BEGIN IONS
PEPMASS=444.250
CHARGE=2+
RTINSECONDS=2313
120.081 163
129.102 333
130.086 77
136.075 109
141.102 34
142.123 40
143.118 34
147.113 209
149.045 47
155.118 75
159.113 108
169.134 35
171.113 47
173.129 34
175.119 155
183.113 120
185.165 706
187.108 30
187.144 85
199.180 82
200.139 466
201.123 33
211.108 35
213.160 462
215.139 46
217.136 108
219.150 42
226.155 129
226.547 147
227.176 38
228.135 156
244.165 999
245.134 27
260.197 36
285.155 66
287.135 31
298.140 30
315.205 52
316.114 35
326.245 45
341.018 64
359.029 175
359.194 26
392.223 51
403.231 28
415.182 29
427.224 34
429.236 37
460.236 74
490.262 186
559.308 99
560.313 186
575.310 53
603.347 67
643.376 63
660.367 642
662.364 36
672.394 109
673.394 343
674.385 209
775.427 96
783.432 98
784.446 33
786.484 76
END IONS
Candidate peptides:
* NLGISVER [firm]
Intensity explained: 22% | Cleavages seen: 5 of 7 | Protein match: ATPase (AAA+ superfamily) (Ferpe_1525, H9UDK0) | Protein's organism: Fervidobacterium pennivorans | Neutral mass: 886.485 Da | Order not shown by the fragments: N1-L2, V6-E7
Explained peaks: 660.367 = y6; 200.139 = a2; 490.262 = y4; 228.135 = b2; 175.119 = y1; 603.347 = y5; 285.155 = b3; 429.236 = int ISVE; 211.108 = b2-NH3; 287.135 = y2-NH3; 403.231 = y3
Likely interfering peptide: VLIVTDPK, 2+, precursor 442.78. Ions: 147.113 = y1; 213.160 = b2; 244.165 = y2; 326.245 = b3; 359.194 = y3; 559.308 = y5; 672.394 = y6

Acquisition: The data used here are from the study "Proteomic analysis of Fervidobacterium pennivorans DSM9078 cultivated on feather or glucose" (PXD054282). The sample was obtained from Fervidobacterium pennivorans DSM 9078. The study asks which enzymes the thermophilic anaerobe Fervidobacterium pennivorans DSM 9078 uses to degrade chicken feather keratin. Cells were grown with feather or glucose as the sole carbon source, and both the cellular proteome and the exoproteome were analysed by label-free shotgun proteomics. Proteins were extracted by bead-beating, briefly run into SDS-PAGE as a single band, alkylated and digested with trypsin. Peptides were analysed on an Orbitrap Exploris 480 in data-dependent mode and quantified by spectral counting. Sample details: strain: DSM 9078; genome: CP003260. enzyme=trypsin. Spectra were acquired on Orbitrap Exploris 480.